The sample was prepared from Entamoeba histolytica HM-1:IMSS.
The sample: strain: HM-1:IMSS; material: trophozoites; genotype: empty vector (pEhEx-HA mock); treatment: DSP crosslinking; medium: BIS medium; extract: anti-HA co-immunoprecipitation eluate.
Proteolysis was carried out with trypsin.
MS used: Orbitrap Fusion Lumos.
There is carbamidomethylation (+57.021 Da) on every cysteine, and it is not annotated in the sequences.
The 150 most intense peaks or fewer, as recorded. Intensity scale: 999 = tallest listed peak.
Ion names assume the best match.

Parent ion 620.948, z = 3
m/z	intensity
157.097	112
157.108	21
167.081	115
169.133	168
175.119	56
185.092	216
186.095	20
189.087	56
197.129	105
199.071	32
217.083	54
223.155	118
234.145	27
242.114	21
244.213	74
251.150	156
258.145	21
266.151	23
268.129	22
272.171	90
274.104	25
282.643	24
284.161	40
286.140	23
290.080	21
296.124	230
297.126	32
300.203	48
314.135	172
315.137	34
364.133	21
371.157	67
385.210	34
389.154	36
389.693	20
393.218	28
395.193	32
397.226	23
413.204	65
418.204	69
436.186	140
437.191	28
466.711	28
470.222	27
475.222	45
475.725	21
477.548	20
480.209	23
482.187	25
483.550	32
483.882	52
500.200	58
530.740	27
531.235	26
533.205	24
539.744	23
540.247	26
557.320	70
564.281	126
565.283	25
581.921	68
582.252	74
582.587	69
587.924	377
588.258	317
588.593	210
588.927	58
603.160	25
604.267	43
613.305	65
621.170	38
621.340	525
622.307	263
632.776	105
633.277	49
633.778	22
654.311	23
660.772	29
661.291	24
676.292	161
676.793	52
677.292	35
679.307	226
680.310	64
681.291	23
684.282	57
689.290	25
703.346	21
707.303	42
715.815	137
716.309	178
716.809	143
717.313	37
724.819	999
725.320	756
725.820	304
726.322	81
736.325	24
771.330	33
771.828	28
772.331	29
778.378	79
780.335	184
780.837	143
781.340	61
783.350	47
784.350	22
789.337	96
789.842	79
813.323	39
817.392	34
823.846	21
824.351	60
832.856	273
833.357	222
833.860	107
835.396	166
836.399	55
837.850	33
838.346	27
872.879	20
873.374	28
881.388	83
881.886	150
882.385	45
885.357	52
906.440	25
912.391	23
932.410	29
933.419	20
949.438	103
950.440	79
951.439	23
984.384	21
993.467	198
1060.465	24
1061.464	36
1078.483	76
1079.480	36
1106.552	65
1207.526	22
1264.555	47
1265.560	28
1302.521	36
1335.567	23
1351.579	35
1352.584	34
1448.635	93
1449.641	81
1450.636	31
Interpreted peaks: 436.186 y3 | 564.281 y4 | 282.643 y4++ | 679.307 y5 | 778.378 y6 | 389.693 y6++ | 835.396 y7 | 418.204 y7++ | 949.438 y8 | 475.222 y8++ | 1078.483 y9 | 539.744 y9++ | 1207.526 y10 | 604.267 y10++ | 1264.555 y11 | 632.776 y11++ | 1351.579 y12 | 676.292 y12++ | 1448.635 y13 | 724.819 y13++ | 789.337 y14++ | 832.856 y15++ | 881.388 y16++ | 587.924 y16+++ | 197.129 b2 | 284.161 b3 | 413.204 b4 | 654.311 b7 | 783.350 b8 | 912.391 b9 | 258.145 y2-H2O | 661.291 y5-H2O | 817.392 y7-H2O | 932.410 y8-NH3 | 466.711 y8-NH3++ | 1060.465 y9-H2O | 1061.464 y9-NH3 | 530.740 y9-H2O++ | 531.235 y9-NH3++ | 715.815 y13-H2O++ | 716.309 y13-NH3++ | 780.335 y14-H2O++ | 823.846 y15-H2O++ | 824.351 y15-NH3++ | 872.879 y16-NH3++ | 266.151 b3-H2O | 395.193 b4-H2O | 169.133 a2 | 385.210 a4 | 157.097 internal GV | 167.081 internal PS-H2O | 185.092 internal PS | 189.087 internal SE-CO | 199.071 internal SE-H2O | 217.083 internal SE | 242.114 internal PSG | 274.104 internal SGE | 290.080 internal CE | 296.124 internal PSE-H2O | 314.135 internal PSE | 371.157 internal EPSG | 500.200 internal PSGEE | 533.205 internal DKCE | 186.095 internal PS isotope | 297.126 internal PSE-H2O isotope | 315.137 internal PSE isotope | 437.191 y3 isotope | 475.725 y8++ isotope | 540.247 y9++ isotope | 565.283 y4 isotope | 588.258 y16+++ isotope | 588.593 y16+++ 2nd isotope | 588.927 y16+++ 3rd isotope | 633.277 y11++ isotope | 633.778 y11++ 2nd isotope | 676.793 y12++ isotope | 677.292 y12++ 2nd isotope | 680.310 y5 isotope | 716.809 y13-NH3++ isotope | 717.313 y13-NH3++ 2nd isotope | 725.320 y13++ isotope | 725.820 y13++ 2nd isotope | 726.322 y13++ 3rd isotope | 780.837 y14-H2O++ isotope | 781.340 y14-H2O++ 2nd isotope | 784.350 b8 isotope | 789.842 y14++ isotope | 833.357 y15++ isotope | 833.860 y15++ 2nd isotope | 836.399 y7 isotope | 873.374 y16-NH3++ isotope | 881.886 y16++ isotope | 882.385 y16++ 2nd isotope | 933.419 y8-NH3 isotope | 950.440 y8 isotope | 951.439 y8 2nd isotope | 1079.480 y9 isotope | 1265.560 y11 isotope | 1352.584 y12 isotope | 1449.641 y13 isotope | 1450.636 y13 2nd isotope
Hits:
1) VPSEPSGEENGVDKCEK (prob. 99%)
Molecular formula: C75H121N21O32S | Theoretical neutral mass: 1859.8207 Da | Share of listed intensity explained: 77% | Cleavages seen: 14 of 16 | Protein match: Actin-related protein 2/3 complex subunit 4 (EHI_030820, C4LSV0) | Protein's organism: Entamoeba histolytica | Precursor neutral mass: 1859.822 Da